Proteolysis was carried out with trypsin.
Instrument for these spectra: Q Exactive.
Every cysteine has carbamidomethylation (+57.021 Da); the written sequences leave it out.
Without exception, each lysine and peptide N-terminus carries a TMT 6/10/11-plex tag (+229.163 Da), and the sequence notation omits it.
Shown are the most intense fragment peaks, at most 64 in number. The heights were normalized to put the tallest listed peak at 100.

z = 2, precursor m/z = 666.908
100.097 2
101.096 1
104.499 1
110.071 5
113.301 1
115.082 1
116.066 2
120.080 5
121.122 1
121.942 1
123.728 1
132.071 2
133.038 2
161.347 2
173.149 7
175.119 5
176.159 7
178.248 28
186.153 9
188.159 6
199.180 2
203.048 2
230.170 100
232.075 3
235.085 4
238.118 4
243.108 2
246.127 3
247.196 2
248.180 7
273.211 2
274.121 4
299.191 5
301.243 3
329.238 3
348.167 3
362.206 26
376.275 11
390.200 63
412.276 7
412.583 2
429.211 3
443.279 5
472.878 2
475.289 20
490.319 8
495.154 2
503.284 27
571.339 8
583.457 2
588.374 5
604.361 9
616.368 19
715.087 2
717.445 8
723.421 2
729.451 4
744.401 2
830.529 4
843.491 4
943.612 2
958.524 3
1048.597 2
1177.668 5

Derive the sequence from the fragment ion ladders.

Precursor m/z 666.908, charge 2+, neutral mass 1331.801 Da.

y ions read from the C-terminal end; the starting point is water plus a proton (19.018):
y1 376.275: +357.257 = K(+229.16)
y2 490.319: +114.044 = N
y3 604.361: +114.042 = N
y4 717.445: +113.084 = L/I
y5 830.529: +113.084 = L/I
y6 943.612: +113.083 = L/I
From the final y ion to the full peptide (MH+): 389.20 = C(+57.02) with the terminal +229.16

In the b series, reading runs from the N-terminus and begins at a proton (1.007):
b1 390.200: +389.193 = C(+57.02) with the terminal +229.16
b2 503.284: +113.084 = L/I
b3 616.368: +113.084 = L/I
b4 729.451: +113.083 = L/I
b5 843.491: +114.040 = N
MH+ minus water minus the last b ion: 471.31 = possibly K(+229.16) + N (order not shown)

With a calculated mass of 1331.800 Da, CIIINNK is the matched peptide. The ladders do not distinguish L from I.

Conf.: very high
Interpreted peaks:
| m/z | ion |
|---|---|
| 230.170 | tag ion |
| 390.200 | b1 |
| 503.284 | b2 |
| 362.206 | a1 |
| 475.289 | a2 |
| 616.368 | b3 |
| 376.275 | y1 |
| 604.361 | y3 |
| 717.445 | y4 |
| 490.319 | y2 |
| 588.374 | a3 |
| 843.491 | b5 |
| 729.451 | b4 |
| 830.529 | y5 |
| 943.612 | y6 |